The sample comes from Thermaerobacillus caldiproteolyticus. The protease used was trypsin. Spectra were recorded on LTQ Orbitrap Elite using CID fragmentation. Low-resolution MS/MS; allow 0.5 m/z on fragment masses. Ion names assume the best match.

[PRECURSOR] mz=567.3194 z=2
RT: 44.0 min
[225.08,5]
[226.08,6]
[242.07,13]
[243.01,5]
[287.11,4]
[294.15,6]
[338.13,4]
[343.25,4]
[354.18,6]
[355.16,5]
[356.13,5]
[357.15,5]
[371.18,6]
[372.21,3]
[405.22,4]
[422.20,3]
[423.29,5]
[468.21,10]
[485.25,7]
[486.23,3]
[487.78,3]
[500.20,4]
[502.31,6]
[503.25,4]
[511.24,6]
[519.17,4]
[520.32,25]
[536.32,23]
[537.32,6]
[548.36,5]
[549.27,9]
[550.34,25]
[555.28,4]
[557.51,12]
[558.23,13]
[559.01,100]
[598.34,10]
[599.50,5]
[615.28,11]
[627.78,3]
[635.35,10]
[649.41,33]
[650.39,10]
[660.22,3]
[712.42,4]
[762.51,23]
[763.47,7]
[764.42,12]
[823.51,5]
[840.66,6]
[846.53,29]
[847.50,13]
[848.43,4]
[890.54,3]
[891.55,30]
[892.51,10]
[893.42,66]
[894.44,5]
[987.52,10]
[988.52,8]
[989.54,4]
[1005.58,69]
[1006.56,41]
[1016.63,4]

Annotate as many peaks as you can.
294.15,y(2)
422.20,y(3)
536.32,y(4)
649.41,y(5)
762.51,y(6)
891.55,y(7)
1005.58,y(8)
372.21,b(3)
485.25,b(4)
598.34,b(5)
712.42,b(6)
987.52,b(8)
405.22,y(3)-NH3
225.08,b(2)-H2O
226.08,b(2)-NH3
354.18,b(3)-H2O
468.21,b(4)-NH3
823.51,b(7)-NH3
558.23,prec-H2O^2
537.32,y(4) 13C
599.50,b(5) 13C
650.39,y(5) 13C
763.47,y(6) 13C
892.51,y(7) 13C
1006.56,y(8) 13C

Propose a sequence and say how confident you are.
KNEIINQFK
Assignment confidence: secure
Alternatives: nothing close

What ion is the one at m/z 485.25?
The peak at m/z 485.25 belongs to b(4), i.e. the first 4 residues (KNEI), charge 1+.

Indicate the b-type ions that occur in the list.
b3, b4, b5, b6 and b8.

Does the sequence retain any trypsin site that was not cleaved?
The sequence shows 1: after K1.